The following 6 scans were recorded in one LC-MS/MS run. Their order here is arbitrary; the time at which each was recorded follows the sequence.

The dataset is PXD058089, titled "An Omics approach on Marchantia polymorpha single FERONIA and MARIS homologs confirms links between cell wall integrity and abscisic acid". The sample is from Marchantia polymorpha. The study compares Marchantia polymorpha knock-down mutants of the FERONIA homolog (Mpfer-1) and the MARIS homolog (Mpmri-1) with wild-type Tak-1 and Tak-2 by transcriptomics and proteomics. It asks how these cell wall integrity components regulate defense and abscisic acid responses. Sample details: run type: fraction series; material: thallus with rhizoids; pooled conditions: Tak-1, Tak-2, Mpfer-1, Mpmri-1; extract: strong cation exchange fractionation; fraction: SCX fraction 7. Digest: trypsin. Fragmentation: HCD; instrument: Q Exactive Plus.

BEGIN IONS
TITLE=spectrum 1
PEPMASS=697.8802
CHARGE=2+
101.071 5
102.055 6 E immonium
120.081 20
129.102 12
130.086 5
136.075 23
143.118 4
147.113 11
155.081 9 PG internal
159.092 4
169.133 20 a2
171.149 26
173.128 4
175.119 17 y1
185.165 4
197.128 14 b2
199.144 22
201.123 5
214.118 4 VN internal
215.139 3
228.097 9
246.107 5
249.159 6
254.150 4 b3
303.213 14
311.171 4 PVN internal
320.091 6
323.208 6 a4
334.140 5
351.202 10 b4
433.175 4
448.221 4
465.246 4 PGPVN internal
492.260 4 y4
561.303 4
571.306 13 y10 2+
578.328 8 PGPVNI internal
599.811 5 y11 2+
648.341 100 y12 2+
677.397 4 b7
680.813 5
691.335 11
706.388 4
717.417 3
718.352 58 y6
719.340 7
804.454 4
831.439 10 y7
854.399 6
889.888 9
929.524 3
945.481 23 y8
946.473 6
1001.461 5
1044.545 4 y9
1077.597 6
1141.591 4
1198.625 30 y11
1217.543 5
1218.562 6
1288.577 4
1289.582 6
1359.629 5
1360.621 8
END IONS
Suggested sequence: VPGPVNIPESVMR, almost certain, 99%
Recorded at 77.3 min

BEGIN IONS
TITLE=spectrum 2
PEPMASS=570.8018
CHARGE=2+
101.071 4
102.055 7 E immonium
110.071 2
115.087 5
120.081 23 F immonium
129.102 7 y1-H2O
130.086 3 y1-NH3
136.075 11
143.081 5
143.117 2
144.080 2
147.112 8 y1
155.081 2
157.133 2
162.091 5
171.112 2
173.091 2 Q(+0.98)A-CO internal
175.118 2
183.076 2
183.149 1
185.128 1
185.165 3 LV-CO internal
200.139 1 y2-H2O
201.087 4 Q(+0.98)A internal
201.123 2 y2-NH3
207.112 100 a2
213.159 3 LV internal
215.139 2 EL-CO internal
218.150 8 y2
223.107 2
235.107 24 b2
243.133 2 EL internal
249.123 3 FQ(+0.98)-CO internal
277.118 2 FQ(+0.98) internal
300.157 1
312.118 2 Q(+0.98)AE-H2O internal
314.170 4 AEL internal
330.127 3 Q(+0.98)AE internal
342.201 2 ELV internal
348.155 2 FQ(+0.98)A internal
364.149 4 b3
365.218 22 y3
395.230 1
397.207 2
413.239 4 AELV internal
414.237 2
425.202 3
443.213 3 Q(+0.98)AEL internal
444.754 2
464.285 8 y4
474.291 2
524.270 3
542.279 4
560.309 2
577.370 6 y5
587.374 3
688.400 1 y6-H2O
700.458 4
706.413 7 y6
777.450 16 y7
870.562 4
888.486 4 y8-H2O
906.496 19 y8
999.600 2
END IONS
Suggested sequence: SFQ(+0.98)AELVFAK, almost certain, 99%
Recorded at 80.0 min

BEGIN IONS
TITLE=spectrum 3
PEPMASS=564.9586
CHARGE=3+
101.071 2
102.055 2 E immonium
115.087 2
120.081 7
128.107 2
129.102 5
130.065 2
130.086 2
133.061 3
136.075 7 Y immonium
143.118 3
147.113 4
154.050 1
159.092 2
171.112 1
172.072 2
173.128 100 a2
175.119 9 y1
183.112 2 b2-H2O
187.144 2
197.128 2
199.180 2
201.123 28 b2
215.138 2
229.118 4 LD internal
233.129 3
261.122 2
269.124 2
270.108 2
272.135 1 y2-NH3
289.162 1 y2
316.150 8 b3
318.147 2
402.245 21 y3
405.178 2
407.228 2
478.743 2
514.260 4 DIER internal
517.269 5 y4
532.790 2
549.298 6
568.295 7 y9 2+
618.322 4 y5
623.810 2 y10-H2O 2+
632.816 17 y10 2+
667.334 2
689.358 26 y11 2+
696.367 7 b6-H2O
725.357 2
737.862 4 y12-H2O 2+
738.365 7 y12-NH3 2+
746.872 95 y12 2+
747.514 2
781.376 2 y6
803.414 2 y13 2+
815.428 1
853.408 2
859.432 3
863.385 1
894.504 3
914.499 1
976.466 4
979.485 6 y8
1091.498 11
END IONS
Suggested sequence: SLDIERPTYTN(+0.98)LNR, almost certain, 99%
Recorded at 65.6 min

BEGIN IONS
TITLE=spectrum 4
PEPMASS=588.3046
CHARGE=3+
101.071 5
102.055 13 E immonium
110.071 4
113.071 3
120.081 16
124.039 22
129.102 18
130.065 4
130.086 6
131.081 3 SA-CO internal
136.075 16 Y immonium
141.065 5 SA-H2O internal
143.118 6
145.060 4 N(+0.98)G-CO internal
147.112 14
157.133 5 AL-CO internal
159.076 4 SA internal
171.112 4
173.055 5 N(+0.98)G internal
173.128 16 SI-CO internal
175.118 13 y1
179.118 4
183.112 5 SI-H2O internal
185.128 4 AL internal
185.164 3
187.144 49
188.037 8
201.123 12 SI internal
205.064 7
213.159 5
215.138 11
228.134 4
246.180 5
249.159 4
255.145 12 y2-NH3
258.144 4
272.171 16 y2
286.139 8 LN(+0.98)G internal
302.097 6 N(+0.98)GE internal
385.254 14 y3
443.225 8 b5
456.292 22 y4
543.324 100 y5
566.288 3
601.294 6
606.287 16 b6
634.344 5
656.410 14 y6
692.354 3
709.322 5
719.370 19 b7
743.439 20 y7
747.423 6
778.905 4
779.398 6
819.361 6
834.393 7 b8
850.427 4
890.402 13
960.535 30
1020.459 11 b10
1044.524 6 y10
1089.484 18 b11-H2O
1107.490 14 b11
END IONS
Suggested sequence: KGEGAYLN(+0.98)GESISALPR, almost certain, 99%
Recorded at 68.3 min

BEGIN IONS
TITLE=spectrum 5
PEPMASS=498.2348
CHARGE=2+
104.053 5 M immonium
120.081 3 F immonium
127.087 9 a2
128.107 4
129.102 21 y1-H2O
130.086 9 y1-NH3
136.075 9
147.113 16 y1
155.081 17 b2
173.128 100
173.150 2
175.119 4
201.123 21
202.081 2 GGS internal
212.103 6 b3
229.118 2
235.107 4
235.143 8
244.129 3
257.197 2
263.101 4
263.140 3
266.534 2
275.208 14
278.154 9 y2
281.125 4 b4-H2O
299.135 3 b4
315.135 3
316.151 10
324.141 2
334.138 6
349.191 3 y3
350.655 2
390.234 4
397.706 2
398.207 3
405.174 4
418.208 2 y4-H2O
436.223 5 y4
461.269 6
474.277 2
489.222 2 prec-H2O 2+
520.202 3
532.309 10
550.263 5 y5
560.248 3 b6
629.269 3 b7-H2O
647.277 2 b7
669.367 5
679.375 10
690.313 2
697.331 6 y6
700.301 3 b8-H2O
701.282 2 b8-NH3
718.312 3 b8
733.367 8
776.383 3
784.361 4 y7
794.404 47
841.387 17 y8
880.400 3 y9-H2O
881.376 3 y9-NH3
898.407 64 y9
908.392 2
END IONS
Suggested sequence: PGGSFNSAMK, almost certain, 99%
Recorded at 27.9 min

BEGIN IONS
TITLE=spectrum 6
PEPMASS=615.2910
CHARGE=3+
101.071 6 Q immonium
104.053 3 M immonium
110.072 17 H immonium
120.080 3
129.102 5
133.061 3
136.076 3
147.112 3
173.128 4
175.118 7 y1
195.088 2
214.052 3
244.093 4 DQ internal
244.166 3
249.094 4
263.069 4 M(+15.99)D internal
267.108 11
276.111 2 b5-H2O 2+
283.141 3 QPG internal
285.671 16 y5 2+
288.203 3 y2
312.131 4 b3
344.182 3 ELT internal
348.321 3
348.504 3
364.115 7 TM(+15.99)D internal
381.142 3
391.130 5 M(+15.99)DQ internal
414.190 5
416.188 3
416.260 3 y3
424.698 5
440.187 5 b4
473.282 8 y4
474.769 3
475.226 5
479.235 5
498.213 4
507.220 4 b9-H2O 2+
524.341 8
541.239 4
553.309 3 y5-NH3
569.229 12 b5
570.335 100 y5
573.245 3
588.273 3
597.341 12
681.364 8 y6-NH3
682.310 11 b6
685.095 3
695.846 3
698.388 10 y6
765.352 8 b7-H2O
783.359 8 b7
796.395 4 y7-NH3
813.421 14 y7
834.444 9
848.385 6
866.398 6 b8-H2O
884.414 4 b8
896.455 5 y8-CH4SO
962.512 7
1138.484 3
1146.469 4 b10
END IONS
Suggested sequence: SSHQELTTM(+15.99)DQPGQLR, almost certain, 99%
Recorded at 35.8 min